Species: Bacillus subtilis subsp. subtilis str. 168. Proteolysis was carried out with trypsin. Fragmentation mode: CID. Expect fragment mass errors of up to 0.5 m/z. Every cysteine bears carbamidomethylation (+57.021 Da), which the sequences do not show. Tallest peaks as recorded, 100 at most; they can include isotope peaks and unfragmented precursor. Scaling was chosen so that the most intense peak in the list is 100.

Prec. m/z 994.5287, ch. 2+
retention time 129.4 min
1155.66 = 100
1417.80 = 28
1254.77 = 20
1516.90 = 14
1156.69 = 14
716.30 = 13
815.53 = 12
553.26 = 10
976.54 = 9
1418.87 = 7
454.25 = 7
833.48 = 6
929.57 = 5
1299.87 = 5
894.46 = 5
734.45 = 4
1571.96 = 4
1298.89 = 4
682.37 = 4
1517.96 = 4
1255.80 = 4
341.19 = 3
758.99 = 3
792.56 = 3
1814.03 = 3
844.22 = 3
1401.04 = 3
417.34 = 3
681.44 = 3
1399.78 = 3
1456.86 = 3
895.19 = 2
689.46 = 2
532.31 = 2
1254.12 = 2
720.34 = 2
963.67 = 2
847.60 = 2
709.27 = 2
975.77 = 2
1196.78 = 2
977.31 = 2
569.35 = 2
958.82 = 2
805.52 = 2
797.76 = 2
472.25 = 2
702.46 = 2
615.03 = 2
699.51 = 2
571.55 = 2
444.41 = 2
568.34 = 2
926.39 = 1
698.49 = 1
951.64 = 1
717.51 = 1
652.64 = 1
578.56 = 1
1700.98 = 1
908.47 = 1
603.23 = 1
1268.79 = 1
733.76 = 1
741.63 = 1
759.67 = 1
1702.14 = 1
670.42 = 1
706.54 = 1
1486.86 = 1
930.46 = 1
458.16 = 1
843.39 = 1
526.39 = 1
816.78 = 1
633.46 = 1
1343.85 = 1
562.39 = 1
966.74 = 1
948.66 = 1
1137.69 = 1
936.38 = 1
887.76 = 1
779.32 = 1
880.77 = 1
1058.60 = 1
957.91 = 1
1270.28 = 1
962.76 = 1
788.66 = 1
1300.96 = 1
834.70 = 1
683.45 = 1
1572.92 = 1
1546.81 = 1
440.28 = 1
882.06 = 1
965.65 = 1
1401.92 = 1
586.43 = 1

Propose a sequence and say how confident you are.
SLTGIVYVPEHFIDEIR [99%]

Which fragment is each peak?
341.19 is b4-H2O; 417.34 is y3; 454.25 is b5-H2O; 532.31 is y4; 553.26 is b6-H2O; 569.35 is y9-H2O(2+); 716.30 is b7-H2O; 734.45 is b7; 758.99 is y12(2+); 792.56 is y6; 815.53 is b8-H2O or y13(2+); 833.48 is b8; 844.22 is y14(2+); 894.46 is y15(2+); 929.57 is y7; 930.46 is y7 13C; 1155.66 is y9; 1156.69 is y9 13C; 1196.78 is b11; 1254.77 is y10; 1255.80 is y10 13C; 1399.78 is y11-H2O; 1417.80 is y11; 1418.87 is y11 13C; 1456.86 is b13; 1516.90 is y12; 1517.96 is y12 13C; 1571.96 is b14; 1572.92 is b14 13C; 1814.03 is b16

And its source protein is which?
Universal stress protein YxiE (yxiE, P42297), residues 48 to 64.

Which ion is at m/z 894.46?
Peak m/z 894.46 -> y15(2+): the last 15 residues (TGIVYVPEHFIDEIR), charge 2+.

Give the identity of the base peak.
m/z 1155.66 is labelled y9, which refers to the last 9 residues (PEHFIDEIR), charge 1+.